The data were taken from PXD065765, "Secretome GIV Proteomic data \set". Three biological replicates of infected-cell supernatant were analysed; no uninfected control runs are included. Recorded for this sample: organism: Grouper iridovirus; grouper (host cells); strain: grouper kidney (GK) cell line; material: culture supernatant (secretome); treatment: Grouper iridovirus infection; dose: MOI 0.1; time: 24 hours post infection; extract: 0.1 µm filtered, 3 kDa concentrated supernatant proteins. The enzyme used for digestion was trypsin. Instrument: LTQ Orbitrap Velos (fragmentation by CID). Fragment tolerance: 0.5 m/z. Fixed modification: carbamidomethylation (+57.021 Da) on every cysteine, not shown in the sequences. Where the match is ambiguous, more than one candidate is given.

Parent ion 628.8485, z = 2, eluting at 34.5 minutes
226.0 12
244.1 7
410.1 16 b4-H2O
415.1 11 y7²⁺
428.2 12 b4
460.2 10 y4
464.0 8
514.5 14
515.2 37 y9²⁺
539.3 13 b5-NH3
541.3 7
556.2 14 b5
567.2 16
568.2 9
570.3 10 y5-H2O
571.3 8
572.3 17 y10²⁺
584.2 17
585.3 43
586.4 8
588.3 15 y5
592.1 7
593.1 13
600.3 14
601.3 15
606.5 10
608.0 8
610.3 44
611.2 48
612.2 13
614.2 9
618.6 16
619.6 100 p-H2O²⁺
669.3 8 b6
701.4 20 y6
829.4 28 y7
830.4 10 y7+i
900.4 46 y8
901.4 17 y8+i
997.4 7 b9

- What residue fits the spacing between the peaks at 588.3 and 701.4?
  Observed difference: 113.1. Matching residue: leucine or isoleucine (L/I). Residue mass: 113.1.

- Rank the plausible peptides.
  [Acetyl]-ADKAQLQEAIK [high]

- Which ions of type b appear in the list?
  b4, b5, b6 and b9.

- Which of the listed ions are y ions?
  y4, y5, y6, y7, y8, y9 and y10.